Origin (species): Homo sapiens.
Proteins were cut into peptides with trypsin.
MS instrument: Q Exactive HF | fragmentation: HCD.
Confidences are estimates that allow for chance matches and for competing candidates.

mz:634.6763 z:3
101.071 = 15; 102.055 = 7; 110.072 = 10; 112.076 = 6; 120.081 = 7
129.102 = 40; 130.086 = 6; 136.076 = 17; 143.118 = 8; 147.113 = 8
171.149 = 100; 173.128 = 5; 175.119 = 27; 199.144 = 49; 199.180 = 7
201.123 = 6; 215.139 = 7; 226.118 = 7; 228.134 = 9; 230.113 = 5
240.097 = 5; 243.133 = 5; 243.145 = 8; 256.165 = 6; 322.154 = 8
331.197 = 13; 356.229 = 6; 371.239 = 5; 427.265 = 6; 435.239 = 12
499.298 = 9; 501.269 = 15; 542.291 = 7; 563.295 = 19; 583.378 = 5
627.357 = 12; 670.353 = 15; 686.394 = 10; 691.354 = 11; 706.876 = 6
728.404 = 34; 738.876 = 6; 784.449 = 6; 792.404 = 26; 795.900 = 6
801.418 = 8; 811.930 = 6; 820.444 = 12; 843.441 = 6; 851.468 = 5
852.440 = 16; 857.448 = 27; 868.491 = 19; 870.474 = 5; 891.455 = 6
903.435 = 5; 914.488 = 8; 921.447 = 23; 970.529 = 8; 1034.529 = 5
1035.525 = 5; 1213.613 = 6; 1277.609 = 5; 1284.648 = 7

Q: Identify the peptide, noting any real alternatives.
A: VVLNKADQIETQQLM(+15.99)R
Match probability: 0.99
Not ruled out: none in contention

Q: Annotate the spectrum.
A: 101.071: immonium Q, 102.055: immonium E, 171.149: a2, 175.119: y1, 199.144: b2, 215.139: int IE-CO, 228.134: int LN, 230.113: int TQ, 243.133: int IE, 243.145: int NK, 322.154: y2, 356.229: int LNK, 371.239: y3-CH4SO, 427.265: int LNKA, 435.239: y3, 499.298: y4-CH4SO, 563.295: y4, 627.357: y5-CH4SO, 691.354: y5, 706.876: y12-CH4SO++, 728.404: y6-CH4SO, 738.876: y12++, 792.404: y6, 795.900: y13++, 820.444: y14-CH4SO++, 843.441: y14-H2O++, 851.468: b8-NH3, 852.440: y14++, 857.448: y7-CH4SO, 868.491: b8, 903.435: y7-H2O, 921.447: y7, 970.529: y8-CH4SO, 1034.529: y8, 1035.525: y8 13C, 1213.613: y10-CH4SO, 1277.609: y10, 1284.648: y11-CH4SO

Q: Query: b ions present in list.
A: b2 and b8.

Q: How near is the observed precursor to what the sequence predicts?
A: m/z (calc) = 634.6753; error = +1.6 ppm.

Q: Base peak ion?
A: m/z 171.149 is a2: the first 2 residues (VV), charge 1+, minus CO.